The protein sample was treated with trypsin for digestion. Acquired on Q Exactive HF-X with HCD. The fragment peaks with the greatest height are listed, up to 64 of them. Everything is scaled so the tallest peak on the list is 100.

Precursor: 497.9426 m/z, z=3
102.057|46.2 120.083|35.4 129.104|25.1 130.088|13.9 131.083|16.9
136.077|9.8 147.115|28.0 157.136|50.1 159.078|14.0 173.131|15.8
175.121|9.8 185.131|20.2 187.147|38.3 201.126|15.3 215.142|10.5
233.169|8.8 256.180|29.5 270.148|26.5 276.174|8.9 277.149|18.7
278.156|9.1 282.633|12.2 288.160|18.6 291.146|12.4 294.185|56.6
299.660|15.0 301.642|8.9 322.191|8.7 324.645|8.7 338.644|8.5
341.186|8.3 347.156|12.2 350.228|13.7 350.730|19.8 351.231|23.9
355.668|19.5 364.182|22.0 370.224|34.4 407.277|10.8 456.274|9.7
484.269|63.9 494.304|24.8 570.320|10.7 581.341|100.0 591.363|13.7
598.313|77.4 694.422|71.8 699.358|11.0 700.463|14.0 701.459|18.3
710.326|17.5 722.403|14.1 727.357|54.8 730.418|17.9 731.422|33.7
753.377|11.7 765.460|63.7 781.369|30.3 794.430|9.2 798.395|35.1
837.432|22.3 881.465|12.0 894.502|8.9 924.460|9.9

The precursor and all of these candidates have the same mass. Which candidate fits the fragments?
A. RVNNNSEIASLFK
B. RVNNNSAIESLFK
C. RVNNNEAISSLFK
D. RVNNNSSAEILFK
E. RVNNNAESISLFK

Answer: C
Looking at matched b and y ions, we get 9 for A, 9 for B, 14 for C, 8 for D and 11 for E.

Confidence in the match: very strong
Labelled peaks: 147.115 y1; 294.185 y2; 494.304 y4; 581.341 y5; 694.422 y6; 765.460 y7; 894.502 y8; 256.180 b2; 370.224 b3; 484.269 b4; 598.313 b5; 299.660 b5(2+); 727.357 b6; 364.182 b6(2+); 798.395 b7; 129.104 y1-18; 130.088 y1-17; 276.174 y2-18; 291.146 b5-17(2+); 710.326 b6-17; 355.668 b6-17(2+); 781.369 b7-17; 456.274 a4; 570.320 a5; 699.358 a6; 157.136 int AI-28; 173.131 int IS-28; 185.131 int AI; 201.126 int IS; 270.148 int ISS-18; 288.160 int ISS; 102.057 imm. E; 120.083 imm. F